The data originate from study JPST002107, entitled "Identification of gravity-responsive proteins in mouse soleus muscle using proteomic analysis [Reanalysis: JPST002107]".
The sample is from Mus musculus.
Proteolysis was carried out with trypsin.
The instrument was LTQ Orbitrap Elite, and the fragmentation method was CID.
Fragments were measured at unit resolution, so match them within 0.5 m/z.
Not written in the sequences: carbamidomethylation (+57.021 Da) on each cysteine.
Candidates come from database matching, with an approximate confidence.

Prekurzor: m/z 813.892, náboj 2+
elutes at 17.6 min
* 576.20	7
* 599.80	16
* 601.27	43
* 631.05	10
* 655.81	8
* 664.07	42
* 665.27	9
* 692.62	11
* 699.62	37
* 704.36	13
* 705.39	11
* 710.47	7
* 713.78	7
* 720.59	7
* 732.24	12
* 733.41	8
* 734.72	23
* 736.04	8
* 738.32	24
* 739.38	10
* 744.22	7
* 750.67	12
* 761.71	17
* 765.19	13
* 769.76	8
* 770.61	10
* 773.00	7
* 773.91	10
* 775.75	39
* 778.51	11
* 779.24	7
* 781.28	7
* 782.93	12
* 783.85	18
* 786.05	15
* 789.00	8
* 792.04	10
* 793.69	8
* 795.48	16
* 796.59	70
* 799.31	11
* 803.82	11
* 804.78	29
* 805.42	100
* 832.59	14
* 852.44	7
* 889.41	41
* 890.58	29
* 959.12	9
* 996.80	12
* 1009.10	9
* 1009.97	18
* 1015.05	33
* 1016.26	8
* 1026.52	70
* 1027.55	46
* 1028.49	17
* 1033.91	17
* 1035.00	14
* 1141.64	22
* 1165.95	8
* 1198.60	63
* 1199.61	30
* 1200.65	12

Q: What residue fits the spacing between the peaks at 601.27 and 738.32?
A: The peaks are 137.05 apart, matching histidine (H) with residue mass 137.06.

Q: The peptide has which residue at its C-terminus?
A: Arginine, symbol R.

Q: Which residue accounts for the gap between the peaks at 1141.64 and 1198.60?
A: The spacing of 56.96 matches glycine (G), whose residue mass is 57.02.

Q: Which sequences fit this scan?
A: ASAAKGDHGGAGANTWR
Estimated probability: 99%
Competing matches: n/a

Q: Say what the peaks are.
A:
y10: 1026.52
y12: 1198.60
y10 M+1: 1027.55
b7: 601.27
y13(2+): 664.07
y9: 889.41
y14(2+): 699.62
y12 M+1: 1199.61
y9 M+1: 890.58
b8: 738.32
y11: 1141.64
b9: 795.48
y12(2+): 599.80
y8: 832.59
y6: 704.36
y16(2+) or b9-NH3: 778.51
b8 M+1: 739.38
y4: 576.20
a8: 710.47
b10: 852.44

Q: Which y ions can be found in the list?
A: y4, y6, y8, y9, y10, y11, y12, y13 and y14.

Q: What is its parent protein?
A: Cytochrome c oxidase subunit 6A2, mitochondrial (Cox6a2, P43023), residues 13 to 29.

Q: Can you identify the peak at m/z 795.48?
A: m/z: 795.48 | Ion: b9 | Description: the first 9 residues (ASAAKGDHG), charge 1+

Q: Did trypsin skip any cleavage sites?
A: The peptide has 1, after K5.